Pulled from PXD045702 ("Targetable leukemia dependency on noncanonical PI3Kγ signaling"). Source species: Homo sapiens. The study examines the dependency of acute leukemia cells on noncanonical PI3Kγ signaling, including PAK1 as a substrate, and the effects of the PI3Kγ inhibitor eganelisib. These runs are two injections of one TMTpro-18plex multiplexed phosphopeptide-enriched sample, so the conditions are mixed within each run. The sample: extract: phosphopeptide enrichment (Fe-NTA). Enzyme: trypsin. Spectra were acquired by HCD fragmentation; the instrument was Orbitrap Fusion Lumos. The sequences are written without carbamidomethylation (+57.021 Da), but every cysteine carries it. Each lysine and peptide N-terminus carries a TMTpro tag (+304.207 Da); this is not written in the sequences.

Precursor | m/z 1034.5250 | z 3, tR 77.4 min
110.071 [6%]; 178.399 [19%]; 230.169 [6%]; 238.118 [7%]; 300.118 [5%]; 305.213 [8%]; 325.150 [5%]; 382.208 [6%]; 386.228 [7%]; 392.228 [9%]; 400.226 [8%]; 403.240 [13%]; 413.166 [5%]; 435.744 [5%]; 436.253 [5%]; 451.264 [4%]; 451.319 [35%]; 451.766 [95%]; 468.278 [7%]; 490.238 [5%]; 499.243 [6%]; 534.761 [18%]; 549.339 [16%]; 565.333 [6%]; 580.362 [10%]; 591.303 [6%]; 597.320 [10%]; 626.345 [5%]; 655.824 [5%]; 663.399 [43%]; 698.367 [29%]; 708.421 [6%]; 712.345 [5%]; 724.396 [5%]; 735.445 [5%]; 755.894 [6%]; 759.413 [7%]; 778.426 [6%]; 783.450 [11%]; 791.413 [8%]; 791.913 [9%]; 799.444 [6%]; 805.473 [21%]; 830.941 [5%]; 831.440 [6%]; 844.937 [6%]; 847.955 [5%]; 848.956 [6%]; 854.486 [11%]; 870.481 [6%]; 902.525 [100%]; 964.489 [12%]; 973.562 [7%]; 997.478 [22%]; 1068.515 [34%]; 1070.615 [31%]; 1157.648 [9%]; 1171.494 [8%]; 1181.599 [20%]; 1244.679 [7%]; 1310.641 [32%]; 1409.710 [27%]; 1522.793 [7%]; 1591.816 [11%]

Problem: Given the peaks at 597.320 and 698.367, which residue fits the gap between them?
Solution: The residue mass of threonine (T) is 101.048, which matches the gap of 101.047.

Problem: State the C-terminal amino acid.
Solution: The residue is lysine (K).

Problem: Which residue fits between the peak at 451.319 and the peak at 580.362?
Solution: The two peaks differ by 129.043; this matches glutamate (E), residue mass 129.043.

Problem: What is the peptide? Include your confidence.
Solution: YETPSDAIEVIS[Phospho]PASSPAPPQEK
Estimated confidence: 98%
Alternatives: none in contention

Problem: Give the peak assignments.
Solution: PSD internal = 300.118, intact tag = 305.213, y4^2 = 403.240, y1 = 451.319, y5^2 = 451.766, b1 = 468.278, y2 = 580.362, b2 = 597.320, b3 = 698.367, y3 = 708.421, y4 = 805.473, y5 = 902.525, y6 = 973.562, b6 = 997.478, b7 = 1068.515, y7 = 1070.615, y8 = 1157.648, b8 = 1181.599, y9 = 1244.679, b9 = 1310.641, b10 = 1409.710, b11 = 1522.793, b12-H3PO4 = 1591.816

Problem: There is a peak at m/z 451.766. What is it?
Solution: The peak at m/z 451.766 comes from y5^2, that is, the last 5 residues (PPQEK), charge 2+.